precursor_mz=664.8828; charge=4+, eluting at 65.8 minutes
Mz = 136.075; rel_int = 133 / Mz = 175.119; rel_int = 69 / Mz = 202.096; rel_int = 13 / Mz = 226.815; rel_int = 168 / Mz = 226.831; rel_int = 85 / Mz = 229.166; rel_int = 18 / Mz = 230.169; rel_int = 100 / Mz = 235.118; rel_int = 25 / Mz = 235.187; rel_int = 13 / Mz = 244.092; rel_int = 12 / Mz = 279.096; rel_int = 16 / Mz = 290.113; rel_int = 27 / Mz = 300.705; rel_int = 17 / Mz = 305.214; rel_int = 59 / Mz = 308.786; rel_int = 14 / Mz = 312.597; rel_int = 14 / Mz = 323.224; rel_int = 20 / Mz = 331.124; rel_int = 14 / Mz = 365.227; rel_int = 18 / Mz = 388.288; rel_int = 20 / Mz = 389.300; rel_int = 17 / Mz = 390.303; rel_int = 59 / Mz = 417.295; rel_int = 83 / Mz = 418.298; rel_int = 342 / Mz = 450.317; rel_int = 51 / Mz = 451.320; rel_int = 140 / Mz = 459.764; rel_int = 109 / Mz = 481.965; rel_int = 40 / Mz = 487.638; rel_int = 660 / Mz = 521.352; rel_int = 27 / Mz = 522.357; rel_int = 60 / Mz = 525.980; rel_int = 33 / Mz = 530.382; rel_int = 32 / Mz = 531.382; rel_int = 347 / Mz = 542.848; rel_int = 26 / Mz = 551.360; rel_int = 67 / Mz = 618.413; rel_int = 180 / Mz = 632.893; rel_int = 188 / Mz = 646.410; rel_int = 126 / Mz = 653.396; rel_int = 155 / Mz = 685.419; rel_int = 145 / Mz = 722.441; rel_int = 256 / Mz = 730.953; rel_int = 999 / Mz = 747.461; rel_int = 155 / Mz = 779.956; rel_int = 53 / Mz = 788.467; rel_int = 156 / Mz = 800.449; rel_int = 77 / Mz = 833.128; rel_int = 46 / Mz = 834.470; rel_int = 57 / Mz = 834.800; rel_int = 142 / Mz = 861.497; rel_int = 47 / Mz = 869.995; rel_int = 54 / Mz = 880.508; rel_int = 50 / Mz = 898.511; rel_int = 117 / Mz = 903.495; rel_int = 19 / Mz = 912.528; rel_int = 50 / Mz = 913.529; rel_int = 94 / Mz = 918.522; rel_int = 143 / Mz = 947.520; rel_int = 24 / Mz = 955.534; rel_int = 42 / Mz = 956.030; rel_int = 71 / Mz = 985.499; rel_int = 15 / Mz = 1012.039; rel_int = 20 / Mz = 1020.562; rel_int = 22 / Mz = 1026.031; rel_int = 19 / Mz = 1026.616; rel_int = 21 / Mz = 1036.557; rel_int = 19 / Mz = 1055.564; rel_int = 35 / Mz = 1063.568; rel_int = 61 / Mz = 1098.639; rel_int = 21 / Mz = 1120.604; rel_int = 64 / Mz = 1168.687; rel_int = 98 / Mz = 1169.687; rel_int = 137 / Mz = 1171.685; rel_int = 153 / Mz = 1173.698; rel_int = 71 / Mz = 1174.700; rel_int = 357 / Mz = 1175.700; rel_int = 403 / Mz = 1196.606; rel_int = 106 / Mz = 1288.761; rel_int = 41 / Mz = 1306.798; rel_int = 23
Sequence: [TMTpro]-LLSENGYDPVYGARPLK[TMTpro]R (99%)
Modifications: a TMTpro tag on the N-terminus and a TMTpro tag on K17; Chemical formula: C108[13C]14H196N28[15N]4O33; Error: +1.0 ppm; Intensity explained: 55%; Order taken from the database: P9-V10, G12-K17
Peak identities:
136.075	imm. Y
175.119	y1
244.092	int. EN
279.096	int. YD
305.214	whole tag
331.124	int. SEN
390.303	a1
418.298	b1
487.638	y10+++
525.980	y11+++
531.382	b2
542.848	y7-NH3++
551.360	y7++
618.413	b3
632.893	y8++
722.441	y10-NH3++
730.953	y10++
747.461	b4
779.956	y11-NH3++
788.467	y11++
861.497	b5
869.995	y12++
898.511	y13++
918.522	b6
955.534	y14++
956.030	y14++ iso1
1063.568	y16++
1196.606	b8

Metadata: Digestion: trypsin. The peptides were measured on Orbitrap Fusion Lumos.